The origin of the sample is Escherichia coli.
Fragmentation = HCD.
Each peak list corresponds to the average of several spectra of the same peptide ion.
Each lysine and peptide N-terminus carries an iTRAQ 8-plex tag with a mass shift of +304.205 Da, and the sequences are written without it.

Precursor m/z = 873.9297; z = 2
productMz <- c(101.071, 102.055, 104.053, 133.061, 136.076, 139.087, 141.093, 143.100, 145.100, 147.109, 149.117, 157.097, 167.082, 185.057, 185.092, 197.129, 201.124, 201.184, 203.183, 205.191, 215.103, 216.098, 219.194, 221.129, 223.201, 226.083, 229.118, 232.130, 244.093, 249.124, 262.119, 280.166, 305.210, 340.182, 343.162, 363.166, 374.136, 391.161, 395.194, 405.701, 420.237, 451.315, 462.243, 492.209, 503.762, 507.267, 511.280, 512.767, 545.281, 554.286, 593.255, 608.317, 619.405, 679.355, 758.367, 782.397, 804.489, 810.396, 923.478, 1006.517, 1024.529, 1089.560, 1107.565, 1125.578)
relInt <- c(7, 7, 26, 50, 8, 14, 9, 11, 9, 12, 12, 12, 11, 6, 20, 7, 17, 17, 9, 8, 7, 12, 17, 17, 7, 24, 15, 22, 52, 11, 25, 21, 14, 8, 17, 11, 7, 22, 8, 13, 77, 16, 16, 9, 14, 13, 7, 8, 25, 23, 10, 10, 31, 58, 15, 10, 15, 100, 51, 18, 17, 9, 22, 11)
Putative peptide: N(+0.98)STAMLTTFNEVN
Match confidence: 0.99
PTMs: deamidation on N1 | Molecular formula: C67[13C]7H119N18[15N]O27S | Monoisotopic mass: 1745.8449 Da | Bond coverage: 10 of 12 | From protein: Dihydrolipoyllysine-residue succinyltransferase component of 2-oxoglutarate dehydrogenase complex (sucB, P0AFG6) | Taxon: Escherichia coli
Fragment matches: 102.055 E immonium; 104.053 M immonium; 133.061 y1; 201.124 internal EV-CO; 215.103 y2-NH3; 216.098 internal NE-CO; 221.129 internal TF-CO; 226.083 internal NE-H2O; 229.118 internal EV; 232.130 y2; 244.093 internal NE; 249.124 internal TF; 262.119 internal FN; 305.210 intact tag; 343.162 y3-H2O; 363.166 internal TFN; 391.161 internal FNE; 420.237 b1; 492.209 internal TFNE; 507.267 b2; 608.317 b3; 679.355 b4; 782.397 a5; 810.396 b5; 923.478 b6; 1006.517 b7-H2O; 1024.529 b7; 1107.565 b8-H2O; 1125.578 b8